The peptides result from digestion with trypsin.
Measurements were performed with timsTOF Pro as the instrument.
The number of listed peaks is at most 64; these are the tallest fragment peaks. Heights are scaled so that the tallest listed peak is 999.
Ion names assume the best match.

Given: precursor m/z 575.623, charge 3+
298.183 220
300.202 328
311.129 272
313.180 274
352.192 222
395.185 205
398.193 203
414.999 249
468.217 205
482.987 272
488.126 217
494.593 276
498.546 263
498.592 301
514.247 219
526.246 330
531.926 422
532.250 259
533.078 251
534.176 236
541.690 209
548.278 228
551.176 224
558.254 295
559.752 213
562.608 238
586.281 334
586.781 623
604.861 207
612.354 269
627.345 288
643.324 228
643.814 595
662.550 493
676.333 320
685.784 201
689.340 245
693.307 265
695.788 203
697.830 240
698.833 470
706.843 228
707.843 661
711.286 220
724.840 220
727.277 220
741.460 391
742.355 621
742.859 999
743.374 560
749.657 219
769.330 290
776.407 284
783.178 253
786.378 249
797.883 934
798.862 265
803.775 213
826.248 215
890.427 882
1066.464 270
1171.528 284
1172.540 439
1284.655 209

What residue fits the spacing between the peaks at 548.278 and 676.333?
The spacing comes out at 128.055. That corresponds to glutamine (Q), residue mass 128.059.

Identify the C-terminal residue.
Arginine [R].

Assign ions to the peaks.
y4+ 548.278
y5+ 676.333
y7+ 890.427
y8++ 514.247
y10+ 1171.528
y10++ 586.281
y12++ 706.843
y13++ 742.355
b3+ 313.180
y12-H2O++ 697.830
y14-NH3++ 797.883
y13++ iso1 742.859

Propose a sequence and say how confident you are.
- LQAQLGSHDVQEMLR | confident

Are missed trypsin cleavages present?
The peptide contains none.

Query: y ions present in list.
y4, y5, y7, y8, y10, y12 and y13.